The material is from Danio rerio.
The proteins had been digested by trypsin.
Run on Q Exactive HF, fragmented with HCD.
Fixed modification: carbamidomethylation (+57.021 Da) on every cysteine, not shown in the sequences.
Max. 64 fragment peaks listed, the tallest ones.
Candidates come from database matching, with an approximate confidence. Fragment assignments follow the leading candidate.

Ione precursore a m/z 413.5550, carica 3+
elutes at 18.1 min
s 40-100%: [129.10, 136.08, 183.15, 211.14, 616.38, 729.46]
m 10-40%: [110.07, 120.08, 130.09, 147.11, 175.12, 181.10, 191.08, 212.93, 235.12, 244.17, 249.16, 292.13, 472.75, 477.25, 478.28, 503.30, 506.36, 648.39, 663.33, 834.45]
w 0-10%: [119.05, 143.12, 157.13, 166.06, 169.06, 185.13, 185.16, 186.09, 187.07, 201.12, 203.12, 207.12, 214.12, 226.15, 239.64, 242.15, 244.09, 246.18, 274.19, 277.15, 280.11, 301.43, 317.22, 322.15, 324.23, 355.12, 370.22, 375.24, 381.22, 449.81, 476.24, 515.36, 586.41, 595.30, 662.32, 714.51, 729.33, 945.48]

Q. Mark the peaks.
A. y1 +K = 147.11, y2 +P = 244.17, y3 +H = 381.22, y4 +P = 478.28, y4^2+ = 239.64, y6 +GL = 648.39, y8 +GE = 834.45, b2 +IY = 277.15, y1-H2O = 129.10, y1-NH3 = 130.09, y2-H2O = 226.15, y9-NH3 = 945.48, y9-H2O^2+ = 472.75, a2 = 249.16, internal GEG = 244.09, imm. H = 110.07, imm. Y = 136.08

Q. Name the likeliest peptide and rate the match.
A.
* IYQGEGLPHPK (prob. 99%)